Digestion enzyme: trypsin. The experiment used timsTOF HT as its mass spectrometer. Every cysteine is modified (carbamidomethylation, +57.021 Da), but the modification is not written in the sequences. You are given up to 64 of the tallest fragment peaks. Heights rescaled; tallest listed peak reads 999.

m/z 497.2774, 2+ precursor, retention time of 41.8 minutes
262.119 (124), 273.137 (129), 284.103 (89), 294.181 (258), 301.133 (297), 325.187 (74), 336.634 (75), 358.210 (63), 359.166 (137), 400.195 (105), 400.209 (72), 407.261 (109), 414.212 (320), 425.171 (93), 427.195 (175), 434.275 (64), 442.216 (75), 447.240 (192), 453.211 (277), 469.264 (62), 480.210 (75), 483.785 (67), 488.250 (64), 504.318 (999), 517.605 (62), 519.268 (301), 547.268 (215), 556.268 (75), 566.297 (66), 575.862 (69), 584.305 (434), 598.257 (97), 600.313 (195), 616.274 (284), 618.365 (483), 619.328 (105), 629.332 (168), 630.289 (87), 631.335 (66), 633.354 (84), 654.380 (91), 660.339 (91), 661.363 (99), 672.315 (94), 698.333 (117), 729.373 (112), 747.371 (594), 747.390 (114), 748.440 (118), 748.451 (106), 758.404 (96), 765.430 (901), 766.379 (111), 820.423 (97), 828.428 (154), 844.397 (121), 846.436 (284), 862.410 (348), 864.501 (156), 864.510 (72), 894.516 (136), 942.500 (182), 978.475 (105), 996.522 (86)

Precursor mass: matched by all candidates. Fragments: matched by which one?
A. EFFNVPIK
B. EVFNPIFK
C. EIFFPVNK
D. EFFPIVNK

Answer: B (EVFNPIFK). How many b and y ions does each candidate match? 1 for A, 6 for B, 1 for C and 1 for D.

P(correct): 99%
Identified fragments:
| m/z | ion |
|---|---|
| 294.181 | y2 |
| 325.187 | internal NPI |
| 358.210 | internal PIF |
| 407.261 | y3 |
| 504.318 | y4 |
| 618.365 | y5 |
| 765.430 | y6 |
| 864.501 | y7 |